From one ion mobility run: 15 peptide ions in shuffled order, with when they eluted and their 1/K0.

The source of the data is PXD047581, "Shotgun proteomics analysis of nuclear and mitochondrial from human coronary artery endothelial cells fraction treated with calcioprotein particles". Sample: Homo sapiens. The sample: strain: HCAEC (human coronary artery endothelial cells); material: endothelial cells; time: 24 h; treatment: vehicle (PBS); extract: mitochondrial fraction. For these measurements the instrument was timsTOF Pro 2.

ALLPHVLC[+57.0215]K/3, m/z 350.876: 22.7 min, 1/K0 0.738
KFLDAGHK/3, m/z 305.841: 7.7 min, 1/K0 0.660
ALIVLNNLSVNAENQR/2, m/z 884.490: 38.0 min, 1/K0 1.098
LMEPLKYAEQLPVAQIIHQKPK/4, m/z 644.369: 42.6 min, 1/K0 0.901
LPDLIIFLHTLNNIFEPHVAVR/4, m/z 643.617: 53.9 min, 1/K0 0.893
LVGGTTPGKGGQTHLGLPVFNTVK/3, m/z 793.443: 31.2 min, 1/K0 1.037
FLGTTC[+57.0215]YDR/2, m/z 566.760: 17.6 min, 1/K0 0.882
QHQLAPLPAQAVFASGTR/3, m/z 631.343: 31.2 min, 1/K0 0.852
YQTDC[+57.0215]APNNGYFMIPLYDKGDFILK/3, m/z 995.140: 49.2 min, 1/K0 1.019
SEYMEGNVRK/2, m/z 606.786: 8.4 min, 1/K0 0.882
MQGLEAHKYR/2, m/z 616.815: 8.4 min, 1/K0 0.943
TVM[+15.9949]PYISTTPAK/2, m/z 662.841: 18.5 min, 1/K0 0.942
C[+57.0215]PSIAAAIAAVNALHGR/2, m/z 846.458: 42.0 min, 1/K0 1.163
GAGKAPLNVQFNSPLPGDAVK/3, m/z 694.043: 33.7 min, 1/K0 0.856
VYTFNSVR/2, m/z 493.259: 17.7 min, 1/K0 0.853